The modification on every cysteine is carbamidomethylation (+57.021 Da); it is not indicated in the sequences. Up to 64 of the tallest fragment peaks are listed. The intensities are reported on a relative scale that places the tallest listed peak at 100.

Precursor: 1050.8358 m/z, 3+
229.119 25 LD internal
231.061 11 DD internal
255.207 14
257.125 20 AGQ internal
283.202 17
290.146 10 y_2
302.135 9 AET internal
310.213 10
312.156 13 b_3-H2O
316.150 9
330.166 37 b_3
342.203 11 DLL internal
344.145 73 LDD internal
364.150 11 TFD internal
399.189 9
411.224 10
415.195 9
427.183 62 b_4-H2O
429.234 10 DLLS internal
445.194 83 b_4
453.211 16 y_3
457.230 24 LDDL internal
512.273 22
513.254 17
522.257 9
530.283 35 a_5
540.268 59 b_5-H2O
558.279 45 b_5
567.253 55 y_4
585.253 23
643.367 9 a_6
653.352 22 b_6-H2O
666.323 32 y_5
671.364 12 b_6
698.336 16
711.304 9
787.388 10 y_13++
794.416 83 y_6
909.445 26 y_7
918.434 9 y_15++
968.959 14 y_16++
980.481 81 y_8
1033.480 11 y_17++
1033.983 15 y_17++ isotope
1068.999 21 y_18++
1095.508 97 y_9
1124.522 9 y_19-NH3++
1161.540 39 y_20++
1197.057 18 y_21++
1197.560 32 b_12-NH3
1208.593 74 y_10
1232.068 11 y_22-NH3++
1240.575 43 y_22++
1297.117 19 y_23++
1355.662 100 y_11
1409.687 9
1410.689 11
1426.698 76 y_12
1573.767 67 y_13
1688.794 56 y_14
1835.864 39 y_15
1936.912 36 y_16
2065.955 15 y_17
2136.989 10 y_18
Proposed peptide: TLDDLLSAGQAETFDFAFIDADKVNYDR
Chance of being right: 0.99
PTMs: none
Error: +0.8 ppm
Share of listed intensity explained: 90%
Backbone bonds with an ion: 23 of 27
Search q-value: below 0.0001
Measured neutral mass: 3149.486 Da

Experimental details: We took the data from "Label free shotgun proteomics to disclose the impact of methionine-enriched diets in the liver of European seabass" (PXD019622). Taxon: Dicentrarchus labrax. The sample: material: liver; time: 85 days of feeding. Digested with trypsin. Note that the instrument was Q Exactive.